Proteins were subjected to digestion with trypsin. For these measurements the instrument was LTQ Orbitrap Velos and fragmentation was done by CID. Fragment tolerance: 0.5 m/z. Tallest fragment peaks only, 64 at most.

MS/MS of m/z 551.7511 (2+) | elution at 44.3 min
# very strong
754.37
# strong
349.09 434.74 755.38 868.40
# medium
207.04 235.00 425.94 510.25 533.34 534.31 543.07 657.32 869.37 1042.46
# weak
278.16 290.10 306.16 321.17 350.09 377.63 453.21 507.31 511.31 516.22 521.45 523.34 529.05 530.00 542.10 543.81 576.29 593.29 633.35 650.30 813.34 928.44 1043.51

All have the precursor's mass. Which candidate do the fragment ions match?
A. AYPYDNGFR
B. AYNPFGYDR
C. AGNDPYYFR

B

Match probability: 0.99
Marked peaks: 290.10 y2; 453.21 y3; 510.25 y4; 657.32 y5; 754.37 y6; 377.63 y6^2+; 868.40 y7; 434.74 y7^2+; 516.22 y8^2+; 235.00 b2; 349.09 b3; 593.29 b5; 650.30 b6; 813.34 b7; 425.94 y7-H2O^2+; 576.29 b5-NH3; 207.04 a2; 321.17 a3; 543.07 precursor-H2O^2+; 350.09 b3 M+1; 511.31 y4 M+1; 755.38 y6 M+1; 869.37 y7 M+1